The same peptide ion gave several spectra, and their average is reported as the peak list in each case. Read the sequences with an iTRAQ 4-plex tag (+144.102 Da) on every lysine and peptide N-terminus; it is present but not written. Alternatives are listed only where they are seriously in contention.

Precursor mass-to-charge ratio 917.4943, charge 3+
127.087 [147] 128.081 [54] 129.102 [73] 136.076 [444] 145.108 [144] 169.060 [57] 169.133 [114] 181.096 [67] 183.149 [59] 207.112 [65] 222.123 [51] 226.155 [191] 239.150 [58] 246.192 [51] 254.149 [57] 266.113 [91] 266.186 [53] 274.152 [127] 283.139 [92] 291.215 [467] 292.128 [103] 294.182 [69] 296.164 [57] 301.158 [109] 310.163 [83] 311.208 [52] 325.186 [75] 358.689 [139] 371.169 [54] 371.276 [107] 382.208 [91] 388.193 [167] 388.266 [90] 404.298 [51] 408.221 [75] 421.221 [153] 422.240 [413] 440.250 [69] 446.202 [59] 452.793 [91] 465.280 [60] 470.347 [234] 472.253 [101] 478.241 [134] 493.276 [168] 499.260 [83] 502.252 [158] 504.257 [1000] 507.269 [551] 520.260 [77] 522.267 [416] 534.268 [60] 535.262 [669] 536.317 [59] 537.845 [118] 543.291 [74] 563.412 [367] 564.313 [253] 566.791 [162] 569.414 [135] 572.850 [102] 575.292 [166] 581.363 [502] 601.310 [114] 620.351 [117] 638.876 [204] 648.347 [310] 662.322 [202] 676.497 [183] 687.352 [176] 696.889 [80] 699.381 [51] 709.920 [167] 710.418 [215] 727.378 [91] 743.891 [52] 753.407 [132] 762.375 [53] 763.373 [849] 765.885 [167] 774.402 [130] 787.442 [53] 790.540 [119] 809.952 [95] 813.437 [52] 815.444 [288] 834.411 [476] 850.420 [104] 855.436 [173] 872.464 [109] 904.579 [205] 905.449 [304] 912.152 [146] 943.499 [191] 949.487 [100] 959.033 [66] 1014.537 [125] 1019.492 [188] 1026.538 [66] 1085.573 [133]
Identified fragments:
tag ion 145.11
b1 274.15
y1 291.22
b2-NH3 371.17
b2 388.19
y5²⁺ 452.79
a3 507.27
b3 535.26
y7²⁺ 537.85
y2 563.41
y8-NH3²⁺ 572.85
y8²⁺ 581.36
a4 620.35
y9²⁺ 638.88
b4 648.35
y3 676.50
y11²⁺ 753.41
b5 763.37
y4 790.54
y12²⁺ 809.95
b6 834.41
y5 904.58
b7 905.45
y15²⁺ 959.03
b8 1019.49
Suggested sequence: ENFLDAANLINDDSGLNNLKK
Probability: 0.99
Modified residues: only the fixed ones
Explained intensity: 40%
Order not shown by the fragments: N11-D12, G15-L16

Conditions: The sample is from Plasmodium falciparum. How were the ions fragmented? By HCD.